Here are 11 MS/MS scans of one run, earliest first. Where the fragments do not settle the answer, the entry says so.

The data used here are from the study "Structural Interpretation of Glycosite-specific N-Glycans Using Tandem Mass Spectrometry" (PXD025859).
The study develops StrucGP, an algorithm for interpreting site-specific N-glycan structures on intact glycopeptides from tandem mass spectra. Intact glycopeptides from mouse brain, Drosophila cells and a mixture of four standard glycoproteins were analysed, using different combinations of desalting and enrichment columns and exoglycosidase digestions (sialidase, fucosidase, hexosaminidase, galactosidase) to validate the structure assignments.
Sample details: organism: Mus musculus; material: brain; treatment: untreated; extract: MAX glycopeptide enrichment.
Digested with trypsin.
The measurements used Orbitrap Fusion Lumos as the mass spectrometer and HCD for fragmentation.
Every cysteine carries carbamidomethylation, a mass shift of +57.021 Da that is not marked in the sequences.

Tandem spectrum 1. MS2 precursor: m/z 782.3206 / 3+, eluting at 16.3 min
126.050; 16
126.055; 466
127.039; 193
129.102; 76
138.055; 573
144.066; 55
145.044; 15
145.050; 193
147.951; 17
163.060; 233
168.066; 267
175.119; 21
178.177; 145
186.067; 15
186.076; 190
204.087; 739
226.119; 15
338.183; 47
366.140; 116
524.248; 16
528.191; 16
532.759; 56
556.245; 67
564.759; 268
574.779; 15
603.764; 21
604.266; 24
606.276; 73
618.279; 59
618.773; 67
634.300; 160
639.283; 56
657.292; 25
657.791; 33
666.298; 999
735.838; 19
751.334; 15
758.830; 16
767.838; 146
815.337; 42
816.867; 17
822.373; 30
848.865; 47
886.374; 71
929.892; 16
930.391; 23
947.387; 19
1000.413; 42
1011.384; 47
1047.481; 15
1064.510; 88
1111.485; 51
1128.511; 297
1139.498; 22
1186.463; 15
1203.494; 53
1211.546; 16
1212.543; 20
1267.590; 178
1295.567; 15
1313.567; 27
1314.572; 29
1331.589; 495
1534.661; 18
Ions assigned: 138.055: HexNAc fragment oxonium, 144.066: HexNAc fragment oxonium, 168.066: HexNAc-2H2O oxonium, 175.119: y1, 186.076: HexNAc-H2O oxonium, 204.087: HexNAc oxonium, 226.119: b2-NH3, 338.183: y2, 366.140: HexHexNAc oxonium, 528.191: Hex2HexNAc oxonium, 564.759: Y0²⁺, 666.298: Y1²⁺, 751.334: y6-CH4SO, 767.838: Y2²⁺, 815.337: y6, 822.373: y7-CH4SO, 848.865: Y3²⁺, 886.374: y7, 929.892: Y4²⁺, 930.391: Y4²⁺ M+1, 1000.413: y8, 1128.511: Y0, 1331.589: Y1, 1534.661: Y2
Proposed peptides: {"KN[Glycan:HexNAc2Hex5]ASNM[Oxidation]EYR": "90%"}
Monoisotopic mass: 2343.9258 Da | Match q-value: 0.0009 | Measured neutral mass: 2343.940 Da

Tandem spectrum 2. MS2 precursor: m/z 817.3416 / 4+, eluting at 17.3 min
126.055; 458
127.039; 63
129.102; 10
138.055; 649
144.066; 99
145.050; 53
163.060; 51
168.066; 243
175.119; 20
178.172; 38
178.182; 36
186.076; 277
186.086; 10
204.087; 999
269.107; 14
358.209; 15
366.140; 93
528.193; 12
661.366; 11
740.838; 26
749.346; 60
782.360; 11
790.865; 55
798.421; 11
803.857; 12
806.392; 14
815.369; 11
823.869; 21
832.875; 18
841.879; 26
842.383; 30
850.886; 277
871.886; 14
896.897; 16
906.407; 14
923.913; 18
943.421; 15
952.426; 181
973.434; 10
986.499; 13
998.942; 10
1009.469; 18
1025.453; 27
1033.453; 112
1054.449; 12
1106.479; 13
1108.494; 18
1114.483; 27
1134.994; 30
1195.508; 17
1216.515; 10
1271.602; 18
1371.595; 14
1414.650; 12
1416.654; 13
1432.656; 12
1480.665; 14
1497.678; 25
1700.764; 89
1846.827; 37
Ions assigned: 138.055: HexNAc fragment oxonium, 144.066: HexNAc fragment oxonium, 168.066: HexNAc-2H2O oxonium, 175.119: y1, 186.076: HexNAc-H2O oxonium, 186.086: QG internal, 204.087: HexNAc oxonium, 269.107: b2, 358.209: y3-NH3, 366.140: HexHexNAc oxonium, 528.193: Hex2HexNAc oxonium, 661.366: y6, 749.346: Y0²⁺, 798.421: y7, 850.886: Y1²⁺, 923.913: Y1+Fuc²⁺, 952.426: Y2²⁺, 986.499: y9, 1025.453: Y2+Fuc²⁺, 1033.453: Y3²⁺, 1114.483: Y4²⁺, 1195.508: Y5²⁺, 1497.678: Y0, 1700.764: Y1, 1846.827: Y1+Fuc
Proposed peptides: {"HMN[Glycan:HexNAc4Hex5Fuc1]ETSHTQGSLR": "90%"}
Monoisotopic mass: 3265.3185 Da | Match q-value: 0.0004 | Measured neutral mass: 3265.337 Da

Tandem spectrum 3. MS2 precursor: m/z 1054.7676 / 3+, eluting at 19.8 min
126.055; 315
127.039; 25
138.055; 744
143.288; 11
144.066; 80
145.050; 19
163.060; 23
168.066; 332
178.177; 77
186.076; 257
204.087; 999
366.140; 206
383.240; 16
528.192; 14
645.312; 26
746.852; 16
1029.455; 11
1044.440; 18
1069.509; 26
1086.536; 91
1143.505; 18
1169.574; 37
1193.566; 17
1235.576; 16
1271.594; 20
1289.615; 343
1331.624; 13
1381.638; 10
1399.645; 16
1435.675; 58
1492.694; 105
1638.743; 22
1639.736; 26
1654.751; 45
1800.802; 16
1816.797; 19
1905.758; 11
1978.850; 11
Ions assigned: no ion series assigned
Proposed peptides: none found
Measured neutral mass: 3161.281 Da

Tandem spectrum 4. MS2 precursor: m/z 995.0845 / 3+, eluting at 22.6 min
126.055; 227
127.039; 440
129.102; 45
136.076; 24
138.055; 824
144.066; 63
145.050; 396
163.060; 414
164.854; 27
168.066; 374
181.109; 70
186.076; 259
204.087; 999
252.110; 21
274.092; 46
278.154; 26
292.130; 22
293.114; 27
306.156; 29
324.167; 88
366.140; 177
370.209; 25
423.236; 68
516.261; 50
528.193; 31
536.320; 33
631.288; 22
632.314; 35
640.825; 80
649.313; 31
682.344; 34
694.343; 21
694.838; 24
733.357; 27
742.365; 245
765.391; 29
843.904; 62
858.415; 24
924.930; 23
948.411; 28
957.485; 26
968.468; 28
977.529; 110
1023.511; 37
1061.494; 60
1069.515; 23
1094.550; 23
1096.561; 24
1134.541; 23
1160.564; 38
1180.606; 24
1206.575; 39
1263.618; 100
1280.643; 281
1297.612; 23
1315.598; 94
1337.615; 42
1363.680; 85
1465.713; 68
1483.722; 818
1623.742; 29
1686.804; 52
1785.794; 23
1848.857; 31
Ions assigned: 129.102: y1-H2O, 138.055: HexNAc fragment oxonium, 144.066: HexNAc fragment oxonium, 168.066: HexNAc-2H2O oxonium, 186.076: HexNAc-H2O oxonium, 204.087: HexNAc oxonium, 278.154: y2, 306.156: b3-H2O, 324.167: b3, 366.140: HexHexNAc oxonium, 423.236: b4, 516.261: y4, 528.193: Hex2HexNAc oxonium, 536.320: b5, 631.288: y5, 640.825: Y0²⁺, 742.365: Y1²⁺, 765.391: b7, 843.904: Y2²⁺, 858.415: y7, 924.930: Y3²⁺, 957.485: y8, 1094.550: y9, 1134.541: b10, 1280.643: Y0, 1483.722: Y1, 1686.804: Y2, 1848.857: Y3
Proposed peptides: {"VSHVLN[Glycan:HexNAc2Hex8]DTHMK": "90%"}
Monoisotopic mass: 2982.2156 Da | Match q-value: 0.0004 | Measured neutral mass: 2982.232 Da

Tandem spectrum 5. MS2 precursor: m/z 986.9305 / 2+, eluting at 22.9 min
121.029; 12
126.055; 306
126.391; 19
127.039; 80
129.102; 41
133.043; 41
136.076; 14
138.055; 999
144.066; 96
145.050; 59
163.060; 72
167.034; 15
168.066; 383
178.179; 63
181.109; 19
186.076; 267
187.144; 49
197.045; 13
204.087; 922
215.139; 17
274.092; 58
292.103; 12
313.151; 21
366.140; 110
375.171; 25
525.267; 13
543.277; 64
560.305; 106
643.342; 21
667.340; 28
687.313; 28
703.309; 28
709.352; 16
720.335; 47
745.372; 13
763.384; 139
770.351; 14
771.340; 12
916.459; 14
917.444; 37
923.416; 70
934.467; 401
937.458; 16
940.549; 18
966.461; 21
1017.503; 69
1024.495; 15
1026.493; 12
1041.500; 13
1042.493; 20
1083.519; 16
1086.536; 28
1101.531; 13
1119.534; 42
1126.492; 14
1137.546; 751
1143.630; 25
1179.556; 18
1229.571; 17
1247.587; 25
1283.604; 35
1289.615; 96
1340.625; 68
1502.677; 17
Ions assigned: 129.102: y1-H2O, 133.043: imm C(cam), 138.055: HexNAc fragment oxonium, 144.066: HexNAc fragment oxonium, 168.066: HexNAc-2H2O oxonium, 186.076: HexNAc-H2O oxonium, 187.144: a2, 204.087: HexNAc oxonium, 215.139: b2, 313.151: PNT internal, 366.140: HexHexNAc oxonium, 375.171: b3, 543.277: y5-NH3, 560.305: y5, 687.313: b6, 703.309: y6-NH3, 720.335: y6, 770.351: b7-H2O, 771.340: b7-NH3, 934.467: Y0, 1137.546: Y1, 1283.604: Y1+Fuc, 1340.625: Y2, 1502.677: Y3
Proposed peptides: {"TLCPNTTK plus an N-glycan near 1038 Da; its composition is open": "90%"}
Measured neutral mass: 1971.846 Da

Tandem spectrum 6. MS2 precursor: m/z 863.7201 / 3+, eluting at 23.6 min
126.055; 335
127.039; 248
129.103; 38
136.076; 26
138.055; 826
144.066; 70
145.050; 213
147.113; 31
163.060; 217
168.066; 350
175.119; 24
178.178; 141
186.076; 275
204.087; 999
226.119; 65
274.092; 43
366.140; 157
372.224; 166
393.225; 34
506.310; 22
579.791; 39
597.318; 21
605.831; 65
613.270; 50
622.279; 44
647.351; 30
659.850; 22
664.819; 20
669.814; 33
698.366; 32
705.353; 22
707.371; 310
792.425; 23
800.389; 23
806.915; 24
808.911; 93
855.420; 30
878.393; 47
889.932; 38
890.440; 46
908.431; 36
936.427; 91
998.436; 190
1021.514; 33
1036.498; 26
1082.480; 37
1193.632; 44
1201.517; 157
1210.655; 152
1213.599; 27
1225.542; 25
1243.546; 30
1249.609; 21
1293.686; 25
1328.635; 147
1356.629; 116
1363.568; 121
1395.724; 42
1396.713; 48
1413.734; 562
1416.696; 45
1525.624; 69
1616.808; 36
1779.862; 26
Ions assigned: 129.103: a2, 138.055: HexNAc fragment oxonium, 144.066: HexNAc fragment oxonium, 147.113: y1, 168.066: HexNAc-2H2O oxonium, 186.076: HexNAc-H2O oxonium, 204.087: HexNAc oxonium, 366.140: HexHexNAc oxonium, 393.225: b4, 506.310: b5, 605.831: Y0²⁺, 705.353: y6, 707.371: Y1²⁺, 808.911: Y2²⁺, 889.932: Y3²⁺, 890.440: Y3²⁺ M+1, 1210.655: Y0, 1413.734: Y1, 1616.808: Y2
Proposed peptides: {"VGVHIN[Glycan:HexNAc2Hex6]NTQTK": "90%"}
Monoisotopic mass: 2588.1223 Da | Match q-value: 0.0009 | Measured neutral mass: 2588.138 Da

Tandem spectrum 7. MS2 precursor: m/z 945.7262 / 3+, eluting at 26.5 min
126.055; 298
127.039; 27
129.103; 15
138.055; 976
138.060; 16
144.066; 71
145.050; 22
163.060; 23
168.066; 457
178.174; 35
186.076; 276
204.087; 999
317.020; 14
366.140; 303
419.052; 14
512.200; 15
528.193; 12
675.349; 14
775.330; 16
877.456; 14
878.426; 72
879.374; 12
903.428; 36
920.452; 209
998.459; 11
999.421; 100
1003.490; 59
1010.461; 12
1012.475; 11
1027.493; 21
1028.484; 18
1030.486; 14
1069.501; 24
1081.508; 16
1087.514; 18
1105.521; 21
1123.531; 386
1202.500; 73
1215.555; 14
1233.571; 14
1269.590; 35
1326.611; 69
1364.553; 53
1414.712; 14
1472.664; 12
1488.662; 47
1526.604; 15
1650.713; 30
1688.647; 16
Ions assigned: no ion series assigned
Proposed peptides: unidentified
Measured neutral mass: 2834.157 Da

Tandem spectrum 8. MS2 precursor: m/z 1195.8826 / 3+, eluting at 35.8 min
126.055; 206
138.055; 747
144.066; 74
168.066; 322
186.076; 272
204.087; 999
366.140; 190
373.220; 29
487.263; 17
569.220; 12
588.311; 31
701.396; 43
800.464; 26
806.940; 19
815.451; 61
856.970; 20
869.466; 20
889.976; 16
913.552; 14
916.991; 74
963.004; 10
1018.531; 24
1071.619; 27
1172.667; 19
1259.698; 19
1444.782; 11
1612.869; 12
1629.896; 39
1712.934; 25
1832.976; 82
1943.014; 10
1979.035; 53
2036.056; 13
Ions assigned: 138.055: HexNAc fragment oxonium, 144.066: HexNAc fragment oxonium, 168.066: HexNAc-2H2O oxonium, 186.076: HexNAc-H2O oxonium, 204.087: HexNAc oxonium, 366.140: HexHexNAc oxonium, 373.220: y3, 487.263: y4, 588.311: y5, 701.396: y6, 800.464: y7, 815.451: Y0²⁺, 913.552: y8, 916.991: Y1²⁺, 1018.531: Y2²⁺, 1071.619: y10, 1172.667: y11, 1259.698: y12, 1444.782: y14, 1629.896: Y0, 1832.976: Y1, 1979.035: Y1+Fuc, 2036.056: Y2
Proposed peptides: {"GKANSTGTLVITNPTR carrying about 1956 Da of N-glycan of unsettled composition": "90%"}
Measured neutral mass: 3584.626 Da

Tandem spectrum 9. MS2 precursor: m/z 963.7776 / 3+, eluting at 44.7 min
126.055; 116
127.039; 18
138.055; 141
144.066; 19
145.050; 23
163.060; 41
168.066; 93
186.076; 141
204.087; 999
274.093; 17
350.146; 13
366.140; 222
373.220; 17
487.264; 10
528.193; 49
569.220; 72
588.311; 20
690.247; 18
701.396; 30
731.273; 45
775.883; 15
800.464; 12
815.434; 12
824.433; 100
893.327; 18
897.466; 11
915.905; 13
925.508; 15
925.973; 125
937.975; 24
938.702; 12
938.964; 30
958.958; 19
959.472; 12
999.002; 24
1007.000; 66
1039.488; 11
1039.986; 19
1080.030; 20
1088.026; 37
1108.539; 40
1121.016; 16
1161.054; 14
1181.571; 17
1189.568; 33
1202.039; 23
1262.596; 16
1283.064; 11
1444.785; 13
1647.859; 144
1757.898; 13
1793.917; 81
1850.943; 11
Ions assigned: 138.055: HexNAc fragment oxonium, 144.066: HexNAc fragment oxonium, 168.066: HexNAc-2H2O oxonium, 186.076: HexNAc-H2O oxonium, 204.087: HexNAc oxonium, 366.140: HexHexNAc oxonium, 373.220: y3, 487.264: y4, 528.193: Hex2HexNAc oxonium, 588.311: y5, 701.396: y6, 800.464: y7, 824.433: Y1²⁺, 897.466: Y1+Fuc²⁺, 925.973: Y2²⁺, 999.002: Y2+Fuc²⁺, 1007.000: Y3²⁺, 1088.026: Y4²⁺, 1444.785: Y0, 1647.859: Y1, 1793.917: Y1+Fuc, 1850.943: Y2
Proposed peptides: {"AN[Glycan:HexNAc4Hex3Fuc1]STGTLVITNPTR": "90%"}
Monoisotopic mass: 2888.3020 Da | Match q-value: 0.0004 | Measured neutral mass: 2888.311 Da

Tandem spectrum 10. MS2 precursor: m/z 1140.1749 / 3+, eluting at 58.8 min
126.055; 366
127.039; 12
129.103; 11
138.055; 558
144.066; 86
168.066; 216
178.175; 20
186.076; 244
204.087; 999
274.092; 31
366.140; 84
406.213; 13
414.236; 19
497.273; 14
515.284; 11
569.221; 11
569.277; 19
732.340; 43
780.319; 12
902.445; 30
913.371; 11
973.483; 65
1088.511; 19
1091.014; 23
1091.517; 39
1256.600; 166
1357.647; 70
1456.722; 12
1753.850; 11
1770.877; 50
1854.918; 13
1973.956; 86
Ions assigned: 129.103: y1-H2O, 138.055: HexNAc fragment oxonium, 144.066: HexNAc fragment oxonium, 168.066: HexNAc-2H2O oxonium, 186.076: HexNAc-H2O oxonium, 204.087: HexNAc oxonium, 366.140: HexHexNAc oxonium, 406.213: y3, 414.236: b4, 497.273: b5-H2O, 515.284: b5, 569.277: y4, 732.340: y5, 902.445: y7, 973.483: y8, 1088.511: y9, 1256.600: y11, 1357.647: y12, 1456.722: y13, 1770.877: Y0, 1973.956: Y1
Proposed peptides: {"ISNVTPADAGIYYCVK carrying about 1648 Da of N-glycan of unsettled composition": "90%"}
Measured neutral mass: 3417.503 Da

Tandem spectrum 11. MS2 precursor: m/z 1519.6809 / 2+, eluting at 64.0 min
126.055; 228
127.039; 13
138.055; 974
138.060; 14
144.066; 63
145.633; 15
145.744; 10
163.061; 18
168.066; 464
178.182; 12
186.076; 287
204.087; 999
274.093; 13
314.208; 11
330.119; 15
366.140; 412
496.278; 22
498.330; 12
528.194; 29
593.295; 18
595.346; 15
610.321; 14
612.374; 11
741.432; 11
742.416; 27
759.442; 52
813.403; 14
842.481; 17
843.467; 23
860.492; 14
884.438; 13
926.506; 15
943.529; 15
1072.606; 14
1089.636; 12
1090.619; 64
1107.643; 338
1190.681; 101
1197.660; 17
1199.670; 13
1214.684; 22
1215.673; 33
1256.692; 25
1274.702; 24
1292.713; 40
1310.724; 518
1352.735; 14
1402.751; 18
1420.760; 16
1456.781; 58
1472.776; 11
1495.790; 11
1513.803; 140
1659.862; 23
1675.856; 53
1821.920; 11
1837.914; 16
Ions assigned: 138.055: HexNAc fragment oxonium, 144.066: HexNAc fragment oxonium, 168.066: HexNAc-2H2O oxonium, 186.076: HexNAc-H2O oxonium, 204.087: HexNAc oxonium, 314.208: b3, 366.140: HexHexNAc oxonium, 496.278: y4, 498.330: b5, 528.194: Hex2HexNAc oxonium, 593.295: y5-NH3, 595.346: b6-NH3, 610.321: y5, 612.374: b6, 741.432: b7-H2O, 742.416: b7-NH3, 759.442: b7, 842.481: b8-H2O, 843.467: b8-NH3, 860.492: b8, 943.529: b9-H2O, 1107.643: Y0, 1310.724: Y1, 1456.781: Y1+Fuc, 1513.803: Y2, 1659.862: Y2+Fuc, 1675.856: Y3, 1837.914: Y4
Proposed peptides: {"VLTLANFTTK, glycosylated (about 1931 Da of glycan, composition uncertain)": "90%"}
Measured neutral mass: 3037.347 Da